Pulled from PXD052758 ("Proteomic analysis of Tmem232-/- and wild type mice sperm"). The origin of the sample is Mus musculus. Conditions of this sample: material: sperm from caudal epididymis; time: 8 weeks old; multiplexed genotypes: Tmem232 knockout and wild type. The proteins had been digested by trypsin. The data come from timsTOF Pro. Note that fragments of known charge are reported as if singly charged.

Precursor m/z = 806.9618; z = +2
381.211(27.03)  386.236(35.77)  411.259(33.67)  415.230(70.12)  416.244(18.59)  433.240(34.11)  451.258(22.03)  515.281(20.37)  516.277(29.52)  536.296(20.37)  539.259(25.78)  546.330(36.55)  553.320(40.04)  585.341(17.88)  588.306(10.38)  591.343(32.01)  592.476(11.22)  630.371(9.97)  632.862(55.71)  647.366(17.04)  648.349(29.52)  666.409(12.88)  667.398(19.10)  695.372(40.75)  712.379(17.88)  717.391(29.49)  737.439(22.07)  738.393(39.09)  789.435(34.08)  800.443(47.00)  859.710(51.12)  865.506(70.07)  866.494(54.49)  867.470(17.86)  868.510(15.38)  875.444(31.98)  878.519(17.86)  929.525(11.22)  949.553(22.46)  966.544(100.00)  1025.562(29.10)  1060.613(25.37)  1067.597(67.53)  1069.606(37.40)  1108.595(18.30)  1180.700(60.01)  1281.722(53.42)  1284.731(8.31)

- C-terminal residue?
  R (arginine).

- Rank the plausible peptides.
  FALTLTTQALHIQR
Conf.: 99%

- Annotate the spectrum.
  * 415.230 = b(4)-H2O
* 433.240 = b(4)
* 536.296 = y(4)-NH3
* 546.330 = b(5)
* 553.320 = y(4)
* 632.862 = y(11)-NH3++
* 647.366 = b(6)
* 666.409 = y(5)
* 737.439 = y(6)
* 865.506 = y(7)
* 929.525 = b(9)-H2O
* 966.544 = y(8)
* 1060.613 = b(10)
* 1067.597 = y(9)
* 1180.700 = y(10)
* 1281.722 = y(11)

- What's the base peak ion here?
  m/z 966.544 represents y(8), namely the last 8 residues (TQALHIQR), charge 1+.

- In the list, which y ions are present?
  y4, y5, y6, y7, y8, y9, y10 and y11.

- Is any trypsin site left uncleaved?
  No missed cleavages.

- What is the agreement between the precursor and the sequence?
  The error is -0.4 ppm, given a calculated m/z of 806.9621.